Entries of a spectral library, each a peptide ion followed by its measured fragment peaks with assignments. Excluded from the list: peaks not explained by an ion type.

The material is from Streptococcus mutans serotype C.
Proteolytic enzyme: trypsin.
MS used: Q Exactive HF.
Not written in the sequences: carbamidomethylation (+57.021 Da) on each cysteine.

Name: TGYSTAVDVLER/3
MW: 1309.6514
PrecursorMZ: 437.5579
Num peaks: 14
102.056 57 immonium E
136.075 999 immonium Y
158.092 50 y1-NH3
175.118 305 y1
187.107 205 internal VD-CO
215.103 53 internal VD
287.133 64 y2-NH3
304.160 77 y2
322.138 56 b3
417.246 372 y3
516.316 348 y4
563.242 52 b6-H2O
631.339 667 y5
730.410 56 y6
How sure: secure

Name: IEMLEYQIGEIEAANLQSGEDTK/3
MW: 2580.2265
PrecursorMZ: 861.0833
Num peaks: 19
215.139 413 a2
243.134 999 b2
248.160 286 y2
300.155 158 internal IGE
363.188 114 y3
374.174 340 b3
549.248 162 y5
616.303 100 b5
636.283 435 y6
747.313 309 y7-NH3
764.338 357 y7
779.372 115 b6
877.425 131 y8
907.411 157 b7
991.459 314 y9
1062.518 517 y10
1133.534 311 y11
1206.558 126 b10
1262.573 321 y12
How sure: secure

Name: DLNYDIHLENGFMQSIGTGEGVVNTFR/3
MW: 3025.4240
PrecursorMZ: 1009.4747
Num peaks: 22
229.117 53 b2
260.106 53 internal MQ
329.126 51 internal MQS-H2O
343.161 82 b3
347.137 53 internal MQS
537.278 102 y4
636.346 224 y5
774.407 236 y7-H2O
792.435 378 y7
871.388 98 b7
921.471 72 y8
978.495 454 y9
1079.539 257 y10
1113.525 73 b9
1118.558 77 y11-H2O
1119.551 91 y11-NH3
1136.567 999 y11
1284.564 185 b11
1336.667 98 y13
1403.651 73 a12
1431.646 305 b12
1562.676 182 b13
How sure: probable

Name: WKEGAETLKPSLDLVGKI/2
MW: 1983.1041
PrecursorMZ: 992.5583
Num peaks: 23
159.092 491 immonium W
186.124 854 internal GK
260.197 365 y2
285.193 86 internal VGK
298.153 586 b2-NH3
315.182 362 b2
317.218 793 y3
413.205 330 internal PSLD
416.287 154 y4
444.222 480 b3
526.286 178 internal PSLDL
529.367 133 y5
625.355 159 internal PSLDLV
701.332 95 b6
915.457 318 b8
941.567 999 y9
1043.550 764 b9
1069.653 153 y10
1283.782 136 y12
1412.810 134 y13
1455.721 152 b13
1667.883 300 b15
1669.924 469 y16
How sure: secure

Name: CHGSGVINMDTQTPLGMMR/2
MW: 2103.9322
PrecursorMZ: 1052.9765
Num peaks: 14
175.119 107 y1
280.089 92 b2-H2O
298.096 999 b2
355.118 173 b3
499.166 110 b5
570.242 276 a6
598.234 560 b6
687.329 115 y6-NH3
704.353 447 y6
711.324 140 b7
1034.500 733 y9
1149.521 185 y10
1394.620 699 y12
1507.716 557 y13
How sure: secure